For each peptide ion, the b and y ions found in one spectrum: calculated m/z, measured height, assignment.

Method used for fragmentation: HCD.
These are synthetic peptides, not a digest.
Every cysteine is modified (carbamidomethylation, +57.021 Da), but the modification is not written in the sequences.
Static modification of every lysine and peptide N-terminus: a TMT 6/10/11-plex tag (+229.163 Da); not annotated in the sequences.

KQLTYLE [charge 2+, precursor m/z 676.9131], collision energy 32
148.060 4 y1
261.145 9 y2
424.208 1 y3
465.313 86 b4 2+
546.845 100 b5 2+
587.428 6 b1
603.387 48 b6 2+
715.487 5 b2
828.571 5 b3
929.618 7 b4
1092.682 4 b5

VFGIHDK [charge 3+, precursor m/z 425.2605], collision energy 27
314.684 100 y3 2+
329.239 6 b1
371.226 2 y4 2+
376.276 28 y1
392.239 14 b5 2+
399.737 1 y5 2+
449.753 8 b6 2+
473.271 3 y6 2+
476.307 3 b2
491.303 51 y2
533.328 26 b3
628.362 7 y3
646.413 27 b4

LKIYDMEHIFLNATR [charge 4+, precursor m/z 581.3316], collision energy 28
175.119 3 y1
347.204 2 y3
361.203 1 y6 2+
417.745 3 y7 2+
461.247 12 y4
486.275 10 y8 2+
496.948 100 b8 3+
534.642 41 b9 3+
546.347 24 b5 2+
574.331 28 y5
583.665 20 b10 3+
611.867 6 b6 2+
616.316 10 y10 2+
621.360 6 b11 3+
659.374 2 b12 3+
676.388 53 b7 2+
683.053 3 b13 3+
721.399 52 y6
744.918 26 b8 2+
834.483 10 y7

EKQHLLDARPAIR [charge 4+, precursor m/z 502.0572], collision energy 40
175.119 27 y1
228.650 8 y4 2+
288.203 3 y2
306.701 2 y5 2+
327.868 2 b4 3+
342.219 100 y6 2+
358.739 3 b2 2+
359.213 2 b1
359.240 3 y3
399.733 2 y7 2+
422.768 14 b3 2+
441.599 1 b7 3+
456.293 40 y4
491.298 32 b4 2+
512.817 2 y9 2+
517.312 1 b9 3+
547.840 10 b5 2+
549.672 1 y12 3+
573.342 1 b11 3+
581.346 2 y10 2+
604.382 4 b6 2+
611.037 2 b12 3+
661.895 22 b7 2+
683.431 3 y6
697.414 1 b8 2+
716.471 1 b2
823.991 1 b10 2+
844.529 2 b3

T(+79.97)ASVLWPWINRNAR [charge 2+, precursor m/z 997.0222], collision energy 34
175.119 48 y1
246.156 13 y2
360.199 13 y3
411.184 20 b1
516.300 7 y4
569.253 7 b3
630.343 6 y5
663.365 8 y10 2+
712.899 12 y11 2+
756.415 17 y12 2+
781.406 26 b5
791.934 100 y13 2+
909.966 9 b13 2+
1026.559 51 y8
1212.638 13 y9
1325.723 10 y10

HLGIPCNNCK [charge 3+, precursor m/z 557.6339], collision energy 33
240.660 2 b2 2+
268.657 2 y2 2+
269.171 14 b3 2+
325.678 1 y3 2+
325.713 10 b4 2+
367.229 13 b1
374.239 3 b5 2+
376.276 29 y1
382.700 1 y4 2+
462.715 8 y5 2+
480.313 11 b2
511.241 82 y6 2+
536.306 30 y2
537.335 76 b3
568.298 3 b8 2+
650.419 100 b4
764.392 23 y4
924.423 9 y5
1021.476 9 y6

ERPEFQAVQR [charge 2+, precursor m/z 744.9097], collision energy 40
175.119 100 y1
303.178 11 y2
359.213 26 b1
402.246 6 y3
444.742 8 b5 2+
473.283 54 y4
487.756 2 y8 2+
508.772 46 b6 2+
515.314 23 b2
544.290 40 b7 2+
565.807 17 y9 2+
593.825 16 b8 2+
601.342 5 y5
657.854 13 b9 2+
741.409 13 b4
748.410 26 y6
877.453 4 y7
888.478 8 b5
974.505 67 y8
1016.536 13 b6
1087.573 21 b7
1186.642 10 b8
1314.700 29 b9

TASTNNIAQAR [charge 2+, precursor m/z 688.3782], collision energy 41
175.119 92 y1
246.156 15 y2
331.218 46 b1
374.215 10 y3
402.255 25 b2
445.252 24 y4
489.287 27 b3
558.336 12 y5
590.335 16 b4
672.379 17 y6
704.378 47 b5
786.422 14 y7
818.421 100 b6
887.469 16 y8
931.505 24 b7
974.501 21 y9
1002.542 27 b8
1045.538 44 y10

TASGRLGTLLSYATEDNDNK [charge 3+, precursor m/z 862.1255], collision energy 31
331.218 10 b1
351.708 7 b5 2+
376.276 37 y1
402.255 6 b2
487.285 6 b8 2+
489.287 3 b3
490.319 100 y2
532.757 4 y7 2+
543.827 10 b9 2+
600.369 24 b10 2+
605.346 13 y3
643.885 23 b11 2+
719.389 61 y4
725.417 37 b12 2+
760.935 50 b13 2+
811.459 27 b14 2+
834.415 45 y5
875.980 34 b15 2+
933.494 87 b16 2+
963.458 24 y6
990.515 14 b17 2+
1048.029 92 b18 2+
1048.545 93 y17 2+
1064.506 36 y7
1086.647 5 b9
1092.061 10 y18 2+
1105.050 13 b19 2+
1127.579 16 y19 2+
1135.543 29 y8
1199.731 6 b10
1298.606 10 y9
1385.638 14 y10
1520.863 4 b13

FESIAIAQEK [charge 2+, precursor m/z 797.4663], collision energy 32
376.276 66 y1
377.239 40 b1
505.318 36 y2
506.281 61 b2
593.313 61 b3
633.377 40 y3
704.414 90 y4
706.397 59 b4
777.434 100 b5
817.498 41 y5
888.535 63 y6
890.518 61 b6
961.556 31 b7
1001.619 15 y7
1088.651 29 y8
1089.614 21 b8
1217.694 21 y9
1218.657 22 b9

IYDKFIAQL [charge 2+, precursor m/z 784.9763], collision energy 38
132.102 2 y1
260.160 5 y2
331.198 2 y3
343.254 44 b1
489.805 31 b4 2+
506.318 13 b2
563.339 100 b5 2+
619.881 88 b6 2+
621.345 66 b3
655.400 65 b7 2+
719.429 38 b8 2+
948.608 16 y6
978.602 4 b4
1063.635 5 y7
1125.671 7 b5
1226.698 13 y8
1238.755 4 b6
1309.792 3 b7

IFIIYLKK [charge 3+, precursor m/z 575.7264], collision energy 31
343.254 44 b1
376.276 22 y1
490.323 11 b2
505.344 22 y4 2+
561.886 22 y5 2+
603.407 22 b3
618.428 22 y6 2+
675.452 11 b7 2+
691.962 100 y7 2+
716.491 11 b4

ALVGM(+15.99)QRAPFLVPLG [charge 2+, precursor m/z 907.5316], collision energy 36
189.123 14 y2
286.176 100 y3
301.207 48 b1
385.245 7 y4
414.291 48 b2
501.292 5 b7 2+
513.360 27 b3
536.810 3 b8 2+
570.381 9 b4
585.337 1 b9 2+
658.871 17 b10 2+
715.413 33 b11 2+
717.417 3 b5
742.450 2 y7
757.432 2 y14 2+
764.947 19 b12 2+
813.487 3 y8
845.475 1 b6
969.588 2 y9
1097.647 3 y10
1301.703 1 y12
1400.772 1 y13
1429.819 2 b11
1528.887 3 b12

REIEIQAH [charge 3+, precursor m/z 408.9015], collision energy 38
156.077 100 y1
193.639 5 b1 2+
227.114 14 y2
258.161 11 b2 2+
314.703 5 b3 2+
355.172 2 y3
379.224 90 b4 2+
386.271 3 b1
435.766 20 b5 2+
468.257 2 y4
499.795 44 b6 2+
515.314 3 b2
535.314 5 b7 2+
597.299 1 y5
628.398 2 b3
757.441 29 b4
870.525 9 b5
998.583 2 b6